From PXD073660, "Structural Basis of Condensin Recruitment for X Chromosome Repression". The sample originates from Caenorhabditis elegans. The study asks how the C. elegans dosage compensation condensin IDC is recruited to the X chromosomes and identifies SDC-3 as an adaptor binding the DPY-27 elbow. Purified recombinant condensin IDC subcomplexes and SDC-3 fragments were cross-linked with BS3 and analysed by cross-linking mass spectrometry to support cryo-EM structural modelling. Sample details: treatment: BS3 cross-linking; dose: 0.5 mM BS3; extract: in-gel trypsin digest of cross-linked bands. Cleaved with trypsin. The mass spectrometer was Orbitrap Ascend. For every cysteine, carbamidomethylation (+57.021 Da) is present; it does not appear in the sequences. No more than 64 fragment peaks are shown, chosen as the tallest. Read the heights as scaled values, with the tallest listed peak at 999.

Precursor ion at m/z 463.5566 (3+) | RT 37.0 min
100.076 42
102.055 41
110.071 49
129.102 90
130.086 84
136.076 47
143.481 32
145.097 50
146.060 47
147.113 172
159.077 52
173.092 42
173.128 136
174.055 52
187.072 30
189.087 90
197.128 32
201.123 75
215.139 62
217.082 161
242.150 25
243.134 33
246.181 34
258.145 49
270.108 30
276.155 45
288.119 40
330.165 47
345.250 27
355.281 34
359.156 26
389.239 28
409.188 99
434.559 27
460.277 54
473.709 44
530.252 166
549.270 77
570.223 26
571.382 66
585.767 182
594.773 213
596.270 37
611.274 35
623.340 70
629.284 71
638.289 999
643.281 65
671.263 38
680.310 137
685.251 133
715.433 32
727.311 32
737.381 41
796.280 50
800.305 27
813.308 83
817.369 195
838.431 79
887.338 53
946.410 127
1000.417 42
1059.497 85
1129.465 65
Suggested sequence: LSELEHMCLEK
Probability correct: 99%
Alternatives: n/a
Theoretical neutral mass: 1387.6476 Da | Matched intensity: 69% | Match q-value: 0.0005 | Source protein: Chromosome condensation protein dpy-27 (dpy-27, P48996) | Position in protein: 953-963 | Observed mass: 1387.648 Da | Residues whose order the peaks leave open: none
Marked peaks:
100.076 42 ?
102.055 41 imm(E)
110.071 49 imm(H)
129.102 90 y1-H2O
130.086 84 y1-NH3
136.076 47 ?
143.481 32 ?
145.097 50 ?
146.060 47 ?
147.113 172 y1
159.077 52 ?
173.092 42 ?
173.128 136 a2
174.055 52 ?
187.072 30 ?
189.087 90 int. SE-CO
197.128 32 ?
201.123 75 b2
215.139 62 int. EL-CO
217.082 161 int. SE
242.150 25 ?
243.134 33 int. EL
246.181 34 ?
258.145 49 y2-H2O
270.108 30 ?
276.155 45 y2
288.119 40 ?
330.165 47 b3
345.250 27 ?
355.281 34 ?
359.156 26 ?
389.239 28 y3
409.188 99 y6++
434.559 27 ?
460.277 54 ?
473.709 44 y7++
530.252 166 y8++
549.270 77 y4
570.223 26 ?
571.382 66 ?
585.767 182 y9-H2O++
594.773 213 y9++
596.270 37 ?
611.274 35 ?
623.340 70 ?
629.284 71 y10-H2O++
638.289 999 y10++
643.281 65 ?
671.263 38 ?
680.310 137 y5
685.251 133 ?
715.433 32 ?
727.311 32 ?
737.381 41 ?
796.280 50 ?
800.305 27 ?
813.308 83 ?
817.369 195 y6
838.431 79 ?
887.338 53 ?
946.410 127 y7
1000.417 42 b8
1059.497 85 y8
1129.465 65 ?